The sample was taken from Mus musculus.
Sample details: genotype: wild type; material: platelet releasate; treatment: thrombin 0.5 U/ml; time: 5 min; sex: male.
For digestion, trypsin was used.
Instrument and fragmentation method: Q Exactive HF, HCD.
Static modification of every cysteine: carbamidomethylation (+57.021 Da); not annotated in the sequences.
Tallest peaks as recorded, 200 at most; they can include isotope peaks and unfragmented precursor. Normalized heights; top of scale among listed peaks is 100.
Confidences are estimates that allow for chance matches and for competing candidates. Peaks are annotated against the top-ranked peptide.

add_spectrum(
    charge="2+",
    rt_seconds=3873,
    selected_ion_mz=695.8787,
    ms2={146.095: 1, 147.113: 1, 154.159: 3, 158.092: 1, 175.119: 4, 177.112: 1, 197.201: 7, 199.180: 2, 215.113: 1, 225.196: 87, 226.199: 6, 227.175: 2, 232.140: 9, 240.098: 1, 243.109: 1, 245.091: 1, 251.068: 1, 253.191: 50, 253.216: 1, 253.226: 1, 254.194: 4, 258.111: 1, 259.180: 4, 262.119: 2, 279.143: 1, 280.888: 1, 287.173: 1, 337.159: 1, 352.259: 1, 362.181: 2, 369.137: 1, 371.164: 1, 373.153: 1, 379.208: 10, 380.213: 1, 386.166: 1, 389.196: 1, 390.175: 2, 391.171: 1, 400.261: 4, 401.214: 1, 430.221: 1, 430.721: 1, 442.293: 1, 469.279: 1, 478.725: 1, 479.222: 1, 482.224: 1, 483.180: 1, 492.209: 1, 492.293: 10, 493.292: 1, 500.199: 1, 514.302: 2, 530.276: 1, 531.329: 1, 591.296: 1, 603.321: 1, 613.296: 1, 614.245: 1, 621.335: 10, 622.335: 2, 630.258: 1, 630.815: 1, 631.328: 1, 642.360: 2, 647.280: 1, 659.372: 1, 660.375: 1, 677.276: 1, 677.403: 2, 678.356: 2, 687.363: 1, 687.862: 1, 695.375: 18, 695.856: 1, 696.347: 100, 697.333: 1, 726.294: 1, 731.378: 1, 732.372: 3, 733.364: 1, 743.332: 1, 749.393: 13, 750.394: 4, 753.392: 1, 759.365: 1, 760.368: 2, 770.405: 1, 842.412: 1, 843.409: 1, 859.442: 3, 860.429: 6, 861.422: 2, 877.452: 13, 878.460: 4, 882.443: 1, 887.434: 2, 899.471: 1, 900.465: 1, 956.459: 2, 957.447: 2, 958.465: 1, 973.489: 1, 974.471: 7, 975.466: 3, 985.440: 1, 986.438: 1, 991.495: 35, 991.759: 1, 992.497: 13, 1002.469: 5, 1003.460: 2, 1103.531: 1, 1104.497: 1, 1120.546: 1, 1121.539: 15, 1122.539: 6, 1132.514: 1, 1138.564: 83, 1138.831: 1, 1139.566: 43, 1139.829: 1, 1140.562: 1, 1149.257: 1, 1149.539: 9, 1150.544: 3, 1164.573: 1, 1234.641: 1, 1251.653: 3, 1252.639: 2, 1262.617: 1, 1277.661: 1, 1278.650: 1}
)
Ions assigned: 175.119 y1, 232.140 y2, 379.208 y3, 492.293 y4, 621.335 y5, 749.393 y6, 877.452 y7, 991.495 y8, 1138.564 y9, 1251.653 y10, 253.191 b2, 400.261 b3, 514.302 b4, 642.360 b5, 158.092 y1-NH3, 215.113 y2-NH3, 362.181 y3-NH3, 603.321 y5-H2O, 731.378 y6-H2O, 732.372 y6-NH3, 859.442 y7-H2O, 860.429 y7-NH3, 430.221 y7-H2O++, 973.489 y8-H2O, 974.471 y8-NH3, 1120.546 y9-H2O, 1121.539 y9-NH3, 753.392 b6-NH3, 882.443 b7-NH3, 225.196 a2, 687.363 precursor-NH3++, 243.109 int. NQ, 262.119 int. FN, 386.166 int. QQE, 390.175 int. FNQ, 226.199 a2 iso1, 254.194 b2 iso1, 380.213 y3 iso1, 430.721 y7-H2O++ iso1, 493.292 y4 iso1, 622.335 y5 iso1, 687.862 precursor-NH3++ iso1, 750.394 y6 iso1, 878.460 y7 iso1, 975.466 y8-NH3 iso1, 992.497 y8 iso1, 1122.539 y9-NH3 iso1, 1139.566 y9 iso1, 1140.562 y9 iso2
Best match: (+26.02)-ILFNQQELFGR
Confidence in the match: 85%
PTMs: an acetaldehyde adduct on the N-terminus; Monoisotopic mass: 1389.7405 Da; Precursor mass error: +1.7 ppm; Explained intensity: 68%; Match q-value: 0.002; Protein: Inhibitor of carbonic anhydrase (Inhca, Q9DBD0); Protein positions: 622-632; Observed mass: 1389.743 Da